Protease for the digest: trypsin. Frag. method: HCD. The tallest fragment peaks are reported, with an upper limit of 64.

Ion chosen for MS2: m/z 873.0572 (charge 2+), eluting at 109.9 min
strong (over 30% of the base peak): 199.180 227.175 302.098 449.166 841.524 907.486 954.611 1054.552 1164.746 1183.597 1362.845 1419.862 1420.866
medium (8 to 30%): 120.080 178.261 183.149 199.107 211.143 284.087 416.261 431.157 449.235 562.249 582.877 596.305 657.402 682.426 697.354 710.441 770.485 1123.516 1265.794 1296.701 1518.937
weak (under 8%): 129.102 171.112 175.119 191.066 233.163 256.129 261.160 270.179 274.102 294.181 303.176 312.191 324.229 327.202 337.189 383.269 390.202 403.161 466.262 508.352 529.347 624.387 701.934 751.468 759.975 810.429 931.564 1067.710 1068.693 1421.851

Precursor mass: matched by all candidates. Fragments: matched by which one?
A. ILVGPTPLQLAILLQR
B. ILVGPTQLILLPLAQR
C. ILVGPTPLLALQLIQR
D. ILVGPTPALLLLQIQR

ILVGPTPLLALQLIQR, listed as C. The matched b and y ions number 16 for A, 12 for B, 18 for C and 16 for D.

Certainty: confident
Annotation:
171.112,int PT-28
175.119,y1
183.149,int PL-28
199.107,int PT
199.180,a2
211.143,int PL
227.175,b2
256.129,int GPT
270.179,int LVG
294.181,int TPL-18
303.176,y2
312.191,int TPL
324.229,int PLL
383.269,b4
416.261,y3
508.352,int PLLAL
529.347,y4
582.877,y10(2+)
624.387,y11-18(2+)
657.402,y5
701.934,y13-17(2+)
710.441,y13(2+)
751.468,y14-17(2+)
759.975,y14(2+)
770.485,y6
841.524,y7
954.611,y8
1164.746,y10
1265.794,y11
1362.845,y12
1419.862,y13
1420.866,y13 iso1
1518.937,y14